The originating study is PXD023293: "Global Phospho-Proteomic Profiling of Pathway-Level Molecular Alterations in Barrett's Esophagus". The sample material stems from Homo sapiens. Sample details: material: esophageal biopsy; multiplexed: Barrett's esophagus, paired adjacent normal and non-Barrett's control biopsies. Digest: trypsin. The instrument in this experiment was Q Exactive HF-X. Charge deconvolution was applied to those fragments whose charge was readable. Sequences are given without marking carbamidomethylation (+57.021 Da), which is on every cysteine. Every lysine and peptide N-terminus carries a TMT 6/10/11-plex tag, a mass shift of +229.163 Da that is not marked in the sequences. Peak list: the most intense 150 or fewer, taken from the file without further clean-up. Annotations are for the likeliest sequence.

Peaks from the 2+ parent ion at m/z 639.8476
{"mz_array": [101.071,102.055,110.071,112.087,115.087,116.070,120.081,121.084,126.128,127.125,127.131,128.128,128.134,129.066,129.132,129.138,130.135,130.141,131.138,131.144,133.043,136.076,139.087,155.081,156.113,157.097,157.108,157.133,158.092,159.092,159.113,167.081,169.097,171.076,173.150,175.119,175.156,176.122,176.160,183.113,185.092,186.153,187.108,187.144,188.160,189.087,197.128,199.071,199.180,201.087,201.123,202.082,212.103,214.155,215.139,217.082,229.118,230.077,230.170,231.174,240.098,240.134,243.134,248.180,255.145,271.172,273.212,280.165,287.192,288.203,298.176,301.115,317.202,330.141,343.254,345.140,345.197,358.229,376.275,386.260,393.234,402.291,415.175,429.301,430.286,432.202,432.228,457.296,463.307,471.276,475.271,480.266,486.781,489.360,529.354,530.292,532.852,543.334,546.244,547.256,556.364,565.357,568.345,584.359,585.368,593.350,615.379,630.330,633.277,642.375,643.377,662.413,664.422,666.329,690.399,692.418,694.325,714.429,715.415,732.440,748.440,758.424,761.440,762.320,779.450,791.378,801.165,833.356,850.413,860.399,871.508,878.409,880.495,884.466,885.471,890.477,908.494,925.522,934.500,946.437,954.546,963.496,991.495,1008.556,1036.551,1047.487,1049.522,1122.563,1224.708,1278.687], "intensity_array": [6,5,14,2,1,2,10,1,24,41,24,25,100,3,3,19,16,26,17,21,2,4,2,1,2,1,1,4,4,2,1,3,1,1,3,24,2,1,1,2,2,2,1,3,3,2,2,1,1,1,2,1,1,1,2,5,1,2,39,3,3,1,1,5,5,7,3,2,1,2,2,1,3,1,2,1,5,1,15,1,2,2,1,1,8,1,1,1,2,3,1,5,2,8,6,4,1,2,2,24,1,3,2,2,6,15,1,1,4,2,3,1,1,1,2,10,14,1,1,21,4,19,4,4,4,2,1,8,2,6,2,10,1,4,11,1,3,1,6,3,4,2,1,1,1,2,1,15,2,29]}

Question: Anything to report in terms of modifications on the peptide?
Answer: No, none to report.

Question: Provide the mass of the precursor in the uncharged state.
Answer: The value is 1277.681 Da, the product of (m/z − 1.00728) and 2.

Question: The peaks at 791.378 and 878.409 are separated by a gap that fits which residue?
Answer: It works out to 87.031, which fits serine (S) (residue mass 87.032).

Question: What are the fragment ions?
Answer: y1 +R 175.119; y2 +L 288.203; y5 +PSI 585.368; y6 +F 732.440; y8 +SD 934.500; b1 +D 345.197; b2 +S 432.228; b3 +D 547.256; b4 +F 694.325; b5 +P 791.378; b6 +S 878.409; b7 +I 991.495; y1-H2O 157.108; y1-NH3 158.092; y5-NH3 568.345; y6-H2O 714.429; y6-NH3 715.415; b6-H2O 860.399; a1 317.202; a4 666.329; a6 850.413; a7 963.496; p 1278.687; internal PSI-H2O 280.165; internal PSI 298.176; immonium R-NH3 112.087; immonium F 120.081; cleaved tag 230.170; tag reporter 126.128; tag reporter 127.125; tag reporter 127.131; tag reporter 128.128; tag reporter 128.134; tag reporter 129.132; tag reporter 129.138; tag reporter 130.135; tag reporter 130.141; tag reporter 131.138; tag reporter 131.144; immonium F iso1 121.084; y1 iso1 176.122; cleaved tag iso1 231.174

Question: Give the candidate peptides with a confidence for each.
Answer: DSDFPSILR
Match probability: 99%
Close rivals: -

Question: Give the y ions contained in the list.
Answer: y1, y2, y5, y6 and y8.

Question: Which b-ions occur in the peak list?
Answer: b1, b2, b3, b4, b5, b6 and b7.